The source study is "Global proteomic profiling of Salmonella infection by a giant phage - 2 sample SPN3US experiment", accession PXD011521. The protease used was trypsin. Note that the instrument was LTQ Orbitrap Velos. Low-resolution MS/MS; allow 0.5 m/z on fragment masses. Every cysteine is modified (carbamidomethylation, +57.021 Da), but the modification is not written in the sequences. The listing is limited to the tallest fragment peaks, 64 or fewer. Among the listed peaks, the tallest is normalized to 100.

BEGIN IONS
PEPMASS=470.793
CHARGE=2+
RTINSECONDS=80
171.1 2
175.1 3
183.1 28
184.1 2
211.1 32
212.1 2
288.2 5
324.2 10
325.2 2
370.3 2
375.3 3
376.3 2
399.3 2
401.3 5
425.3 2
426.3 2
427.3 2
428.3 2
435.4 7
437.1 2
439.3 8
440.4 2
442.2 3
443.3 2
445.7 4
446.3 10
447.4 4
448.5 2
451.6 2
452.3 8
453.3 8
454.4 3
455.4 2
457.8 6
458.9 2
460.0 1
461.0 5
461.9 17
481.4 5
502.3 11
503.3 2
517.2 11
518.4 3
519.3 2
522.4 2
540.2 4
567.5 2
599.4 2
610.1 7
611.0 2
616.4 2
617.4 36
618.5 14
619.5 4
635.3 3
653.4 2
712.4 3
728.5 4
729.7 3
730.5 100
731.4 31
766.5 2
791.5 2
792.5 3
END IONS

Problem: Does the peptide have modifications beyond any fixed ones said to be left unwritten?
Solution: No reportable modification.

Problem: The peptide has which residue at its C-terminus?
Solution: Arginine [R].

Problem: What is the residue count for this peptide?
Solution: Peptide length = 8 residues.

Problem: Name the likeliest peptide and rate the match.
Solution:
1) LPIETVIR, probability 98%

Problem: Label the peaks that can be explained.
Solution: 175.1 y1+, 288.2 y2+, 617.4 y5+, 730.5 y6+, 211.1 b2+, 324.2 b3+, 453.3 b4+, 653.4 b6+, 766.5 b7+, 712.4 y6-H2O+, 635.3 b6-H2O+, 183.1 a2+, 461.9 parent-H2O++, 618.5 y5+ isotope, 731.4 y6+ isotope

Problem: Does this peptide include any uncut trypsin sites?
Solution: Missed cleavages: none.

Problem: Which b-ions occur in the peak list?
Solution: b2, b3, b4, b6 and b7.